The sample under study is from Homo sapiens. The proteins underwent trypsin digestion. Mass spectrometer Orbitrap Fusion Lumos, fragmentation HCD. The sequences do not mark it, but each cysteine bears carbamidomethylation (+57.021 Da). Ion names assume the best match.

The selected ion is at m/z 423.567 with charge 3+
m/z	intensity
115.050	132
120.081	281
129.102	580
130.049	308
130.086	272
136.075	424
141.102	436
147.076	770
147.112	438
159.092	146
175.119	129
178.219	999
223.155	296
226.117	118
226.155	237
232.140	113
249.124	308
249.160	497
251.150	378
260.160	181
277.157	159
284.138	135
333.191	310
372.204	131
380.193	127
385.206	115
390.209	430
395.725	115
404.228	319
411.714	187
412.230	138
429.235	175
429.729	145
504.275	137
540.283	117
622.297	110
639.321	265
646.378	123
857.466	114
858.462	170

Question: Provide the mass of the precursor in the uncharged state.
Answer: The m/z less the proton mass (1.00728), all multiplied by 3, is 1267.679 Da.

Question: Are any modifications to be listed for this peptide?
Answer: Yes. The peptide carries the following: a diglycine remnant of ubiquitin on K6.

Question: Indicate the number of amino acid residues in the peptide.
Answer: The peptide has 10 residues.

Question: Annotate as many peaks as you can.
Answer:
ion	m/z
immonium W	159.092
y1	175.119
b2	226.155
y2	232.140
y3	333.191
y4-H2O	372.204
y4	390.209
b3	412.230
y7++	429.235
y7	857.466

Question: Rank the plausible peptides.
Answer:
1) KPWPQK(+114.04)GTGR (prob. 0.99)

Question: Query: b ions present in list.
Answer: b2 and b3.

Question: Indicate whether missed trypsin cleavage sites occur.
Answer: Zero.

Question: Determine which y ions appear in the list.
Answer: y1, y2, y3, y4 and y7.

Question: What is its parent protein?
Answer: Large ribosomal subunit protein uL4m (MRPL4, Q9BYD3), residues 126 to 135.